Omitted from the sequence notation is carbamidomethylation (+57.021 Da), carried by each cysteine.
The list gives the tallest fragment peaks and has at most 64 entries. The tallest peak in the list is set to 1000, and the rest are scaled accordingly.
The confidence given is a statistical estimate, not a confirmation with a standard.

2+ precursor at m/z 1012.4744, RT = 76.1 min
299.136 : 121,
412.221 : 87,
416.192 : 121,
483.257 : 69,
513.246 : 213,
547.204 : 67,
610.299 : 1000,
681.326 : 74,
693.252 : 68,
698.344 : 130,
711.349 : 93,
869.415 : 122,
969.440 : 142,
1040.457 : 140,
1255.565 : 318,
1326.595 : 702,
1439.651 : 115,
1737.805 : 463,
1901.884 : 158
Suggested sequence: ASQPSNIASQAEETPPPHY, probability 99%
PTMs: none
Elemental formula: C87H130N24O32
Calculated monoisotopic mass: 2022.9283 Da
Intensity explained: 90%
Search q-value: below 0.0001
Precursor neutral mass: 2022.934 Da
What each peak is: internal-PSN = 299.136 | internal-PSNI = 412.221 | y3 = 416.192 | internal-PSNIA = 483.257 | y4 = 513.246 | y5 = 610.299 | b7-NH3 = 681.326 | b7 = 698.344 | y6 = 711.349 | y16^2 = 869.415 | y8 = 969.440 | y9 = 1040.457 | y11 = 1255.565 | y12 = 1326.595 | y16 = 1737.805

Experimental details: Species of origin: Salmonella enterica subsp. enterica serovar Typhimurium str. 14028S. Sample conditions: strain: 14028s (NCTC 12023); genotype: wild type; material: whole cell lysate; treatment: growth temperature 20 °C; medium: LB medium. For digestion, trypsin was used. Instrument of acquisition: Q Exactive.